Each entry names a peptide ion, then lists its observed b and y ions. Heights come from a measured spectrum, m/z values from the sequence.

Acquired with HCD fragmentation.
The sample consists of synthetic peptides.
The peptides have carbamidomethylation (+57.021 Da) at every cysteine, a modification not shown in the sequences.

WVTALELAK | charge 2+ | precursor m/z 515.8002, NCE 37
pic 147.1128 / 330 <y1>
pic 218.1499 / 360 <y2>
pic 286.1550 / 80 <b2>
pic 331.2340 / 509 <y3>
pic 460.2766 / 300 <y4>
pic 573.3607 / 270 <y5>
pic 644.3978 / 240 <y6>
pic 745.4454 / 999 <y7>
pic 844.5139 / 330 <y8>

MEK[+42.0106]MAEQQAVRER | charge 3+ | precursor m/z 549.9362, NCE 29
pic 175.1190 / 30 <y1>
pic 261.0904 / 110 <b2>
pic 431.1959 / 150 <b3>
pic 443.7463 / 70 <y7(2+)>
pic 508.2676 / 90 <y8(2+)>
pic 543.7861 / 420 <y9(2+)>
pic 609.3064 / 759 <y10(2+)>
pic 694.3592 / 999 <y11(2+)>
pic 758.8805 / 549 <y12(2+)>

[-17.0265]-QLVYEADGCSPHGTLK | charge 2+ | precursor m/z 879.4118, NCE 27
pic 147.1128 / 160 <y1>
pic 225.1234 / 10 <b2>
pic 260.1969 / 110 <y2>
pic 324.1918 / 529 <b3>
pic 361.2445 / 60 <y3>
pic 418.2660 / 320 <y4>
pic 478.7346 / 50 <y9(2+)>
pic 487.2551 / 539 <b4>
pic 555.3250 / 100 <y5>
pic 571.7666 / 160 <y11(2+)>
pic 616.2977 / 340 <b5>
pic 636.2879 / 230 <y12(2+)>
pic 652.3777 / 440 <y6>
pic 687.3348 / 120 <b6>
pic 717.8195 / 659 <y13(2+)>
pic 739.4097 / 280 <y7>
pic 767.3538 / 140 <y14(2+)>
pic 802.3618 / 20 <b7>
pic 859.3832 / 40 <b8>
pic 899.4404 / 130 <y8>
pic 956.4619 / 709 <y9>
pic 1071.4888 / 719 <y10>
pic 1142.5259 / 999 <y11>
pic 1271.5685 / 390 <y12>
pic 1340.5576 / 80 <b12>
pic 1397.5791 / 30 <b13>
pic 1434.6318 / 150 <y13>
pic 1498.6267 / 40 <b14>
pic 1611.7108 / 50 <b15>

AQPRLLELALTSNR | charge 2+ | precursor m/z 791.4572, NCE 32
pic 175.1190 / 916 <y1>
pic 200.1030 / 645 <b2>
pic 376.1939 / 146 <y3>
pic 453.2568 / 302 <b4>
pic 461.2794 / 125 <b8(2+)>
pic 477.2416 / 208 <y4>
pic 496.7980 / 146 <b9(2+)>
pic 590.3256 / 177 <y5>
pic 661.3628 / 312 <y6>
pic 679.4250 / 135 <b6>
pic 691.9094 / 999 <y12(2+)>
pic 774.4468 / 937 <y7>
pic 808.4676 / 718 <b7>
pic 903.4894 / 375 <y8>
pic 921.5516 / 219 <b8>
pic 992.5887 / 520 <b9>
pic 1016.5735 / 416 <y9>
pic 1105.6729 / 416 <b10>
pic 1129.6576 / 541 <y10>
pic 1206.7205 / 291 <b11>
pic 1407.7954 / 302 <b13>